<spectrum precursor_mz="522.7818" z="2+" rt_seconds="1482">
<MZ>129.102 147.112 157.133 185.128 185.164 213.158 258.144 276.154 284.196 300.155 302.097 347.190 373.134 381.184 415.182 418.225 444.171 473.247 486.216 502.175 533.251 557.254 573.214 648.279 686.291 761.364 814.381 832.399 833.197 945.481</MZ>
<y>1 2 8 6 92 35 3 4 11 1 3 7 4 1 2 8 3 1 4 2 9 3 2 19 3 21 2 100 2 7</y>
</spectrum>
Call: VIAIDDAAEK
P(correct): 99%
Modified residues: none
Formula: C45H77N11O17
Matched intensity: 95%
Backbone bonds with an ion: 9 of 9
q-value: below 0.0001
Protein's organism: Caenorhabditis elegans
Order taken from the database: none
Peak assignments: 147.112 y1, 276.154 y2, 347.190 y3, 418.225 y4, 533.251 y5, 648.279 y6, 761.364 y7, 381.184 y7++, 832.399 y8, 945.481 y9, 473.247 y9++, 213.158 b2, 284.196 b3, 129.102 y1-H2O, 258.144 y2-H2O, 814.381 y8-H2O, 185.164 a2, 157.133 internal-IA-CO, 185.128 internal-IA, 300.155 internal-AID, 302.097 internal-DDA, 373.134 internal-DDAA, 415.182 internal-AIDD

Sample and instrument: This sample is of Caenorhabditis elegans origin. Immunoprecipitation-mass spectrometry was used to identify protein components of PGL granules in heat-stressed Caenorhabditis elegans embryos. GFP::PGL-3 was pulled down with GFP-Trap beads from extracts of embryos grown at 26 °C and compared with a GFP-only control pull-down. Sample details: material: embryos; treatment: heat stress (26 °C); extract: GFP-Trap immunoprecipitation. Proteins were proteolysed with trypsin. The peptide ions were fragmented by HCD; the mass spectrometer was Orbitrap Exploris 480.